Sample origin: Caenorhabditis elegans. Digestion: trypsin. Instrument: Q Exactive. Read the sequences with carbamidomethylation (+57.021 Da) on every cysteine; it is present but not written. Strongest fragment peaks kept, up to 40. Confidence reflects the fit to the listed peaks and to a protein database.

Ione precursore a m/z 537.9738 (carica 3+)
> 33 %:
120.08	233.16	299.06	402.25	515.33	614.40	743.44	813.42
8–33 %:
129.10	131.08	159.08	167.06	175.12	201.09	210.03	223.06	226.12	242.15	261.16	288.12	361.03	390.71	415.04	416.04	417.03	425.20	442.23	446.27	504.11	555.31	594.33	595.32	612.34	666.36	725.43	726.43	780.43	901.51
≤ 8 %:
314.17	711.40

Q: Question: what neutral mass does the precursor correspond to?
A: 1610.900 Da, calculated as (m/z − 1.00728) × 3.

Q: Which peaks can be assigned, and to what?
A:
m/z 515.33: y(4)
m/z 614.40: y(5)
m/z 743.44: y(6)
m/z 402.25: y(3)
m/z 901.51: y(8)
m/z 175.12: y(1)
m/z 159.08: int. SA
m/z 612.34: b(6)
m/z 201.09: int. EA
m/z 425.20: b(4)-NH3
m/z 288.12: int. SAE
m/z 442.23: b(4)
m/z 780.43: b(8)-H2O
m/z 555.31: b(5)
m/z 131.08: int. SA-CO
m/z 242.15: b(2)
m/z 594.33: b(6)-H2O
m/z 725.43: y(6)-H2O
m/z 711.40: b(7)
m/z 314.17: int. LEA

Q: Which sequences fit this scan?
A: QLEAIGVSAEVINLR
Probability correct: 0.99
Competing matches: none close

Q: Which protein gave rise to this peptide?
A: Pyruvate dehydrogenase E1 component subunit beta, mitochondrial (pdhb-1, O44451), residues 247 to 261.

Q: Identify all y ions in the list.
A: y1, y3, y4, y5, y6 and y8.

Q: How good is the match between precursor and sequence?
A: The calculated m/z comes out at 537.9737, for an error of +0.2 ppm.